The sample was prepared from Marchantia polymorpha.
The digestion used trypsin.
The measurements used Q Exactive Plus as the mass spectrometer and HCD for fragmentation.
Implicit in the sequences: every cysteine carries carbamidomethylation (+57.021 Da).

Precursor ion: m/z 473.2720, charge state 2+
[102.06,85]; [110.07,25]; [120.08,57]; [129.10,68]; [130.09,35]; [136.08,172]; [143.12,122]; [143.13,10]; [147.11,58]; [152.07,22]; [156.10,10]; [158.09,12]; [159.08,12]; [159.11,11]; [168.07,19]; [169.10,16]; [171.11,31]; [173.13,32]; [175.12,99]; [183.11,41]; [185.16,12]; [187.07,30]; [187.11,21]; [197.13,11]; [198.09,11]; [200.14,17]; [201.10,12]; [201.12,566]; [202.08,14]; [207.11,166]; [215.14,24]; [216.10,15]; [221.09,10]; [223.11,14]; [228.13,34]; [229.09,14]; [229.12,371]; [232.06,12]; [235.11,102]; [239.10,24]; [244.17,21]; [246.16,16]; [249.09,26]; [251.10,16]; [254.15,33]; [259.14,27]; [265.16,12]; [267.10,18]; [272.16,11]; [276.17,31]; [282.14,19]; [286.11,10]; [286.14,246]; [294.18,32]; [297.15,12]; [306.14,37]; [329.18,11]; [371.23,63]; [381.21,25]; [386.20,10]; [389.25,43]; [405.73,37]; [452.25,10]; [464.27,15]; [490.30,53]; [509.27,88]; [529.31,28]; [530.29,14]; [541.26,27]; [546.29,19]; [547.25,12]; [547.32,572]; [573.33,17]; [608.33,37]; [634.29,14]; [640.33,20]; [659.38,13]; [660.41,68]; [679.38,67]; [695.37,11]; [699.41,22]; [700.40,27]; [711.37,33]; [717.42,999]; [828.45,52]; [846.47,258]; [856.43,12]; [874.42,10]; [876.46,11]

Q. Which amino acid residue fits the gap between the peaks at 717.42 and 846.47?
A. The gap comes to 129.05. The residue that fits is glutamate (E), residue mass 129.04.

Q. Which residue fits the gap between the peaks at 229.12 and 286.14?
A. Between the peaks lies a gap of 57.02, matching glycine (G), for which the residue mass is 57.02.

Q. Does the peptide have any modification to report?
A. No.

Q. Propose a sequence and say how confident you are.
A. VEGIGTITR, probability 99%

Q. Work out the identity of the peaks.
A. 102.06: imm(E) | 143.12: GI-CO internal | 158.09: y1-NH3 | 159.08: GT internal | 171.11: GI internal | 175.12: y1 | 187.07: EG internal | 197.13: TI-H2O internal | 201.12: a2 | 215.14: TI internal | 228.13: GIG internal | 229.12: b2 | 254.15: IGT-H2O internal | 259.14: y2-NH3 | 265.16: y5-H2O++ | 272.16: IGT internal | 276.17: y2 | 286.14: b3 | 329.18: GIGT internal | 381.21: b4-H2O | 389.25: y3 | 464.27: parent-H2O++ | 490.30: y4 | 529.31: y5-H2O | 530.29: y5-NH3 | 547.32: y5 | 699.41: y7-H2O | 700.40: y7-NH3 | 717.42: y7 | 828.45: y8-H2O | 846.47: y8

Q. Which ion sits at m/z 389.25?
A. m/z 389.25 = y3; the last 3 residues (ITR), charge 1+.

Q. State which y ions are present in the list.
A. y1, y2, y3, y4, y5, y7 and y8.

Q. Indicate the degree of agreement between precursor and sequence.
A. Since the calculated m/z is 473.2718, the error works out to +0.4 ppm.